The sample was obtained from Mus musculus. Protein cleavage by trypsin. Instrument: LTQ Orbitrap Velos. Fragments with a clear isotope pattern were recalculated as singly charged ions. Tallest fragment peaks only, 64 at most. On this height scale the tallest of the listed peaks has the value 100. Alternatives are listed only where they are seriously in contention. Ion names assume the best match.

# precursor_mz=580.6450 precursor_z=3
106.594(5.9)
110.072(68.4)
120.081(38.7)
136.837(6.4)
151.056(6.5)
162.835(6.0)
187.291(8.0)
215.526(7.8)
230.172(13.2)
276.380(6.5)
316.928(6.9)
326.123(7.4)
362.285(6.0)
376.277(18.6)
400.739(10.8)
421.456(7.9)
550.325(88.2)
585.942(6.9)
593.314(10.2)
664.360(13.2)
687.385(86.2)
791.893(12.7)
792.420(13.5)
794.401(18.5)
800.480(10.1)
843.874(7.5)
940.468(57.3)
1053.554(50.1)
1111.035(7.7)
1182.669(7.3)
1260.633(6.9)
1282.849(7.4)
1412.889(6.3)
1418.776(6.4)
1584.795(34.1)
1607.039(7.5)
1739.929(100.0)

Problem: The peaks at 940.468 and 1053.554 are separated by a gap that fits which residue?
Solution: Taking the difference yields 113.086, in agreement with leucine or isoleucine (L/I), residue mass 113.084.

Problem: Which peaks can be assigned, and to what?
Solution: 376.277 [y(1) +K[TMT6plex]], 550.325 [y(2) +C[Propionamide]], 687.385 [y(3) +H], 400.739 [y(4)^2 +L], 593.314 [b(3) +[TMT6plex]-AEY], 664.360 [b(4) +A], 940.468 [b(6) +EF], 1053.554 [b(7) +L], 1739.929 [parent], 110.072 [imm(H)], 120.081 [imm(F)], 230.172 [tag ion]

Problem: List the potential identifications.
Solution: [TMT6plex]-AEYAEFLHC[Propionamide]K[TMT6plex], 0.99

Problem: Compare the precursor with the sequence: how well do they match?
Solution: The theoretical value, m/z 580.6446, yields a relative error of +0.8 ppm.

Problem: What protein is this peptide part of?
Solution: Dynamin-3 (Dnm3, Q8BZ98), residues 78 to 87.

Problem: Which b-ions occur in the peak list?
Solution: b3, b4, b6 and b7.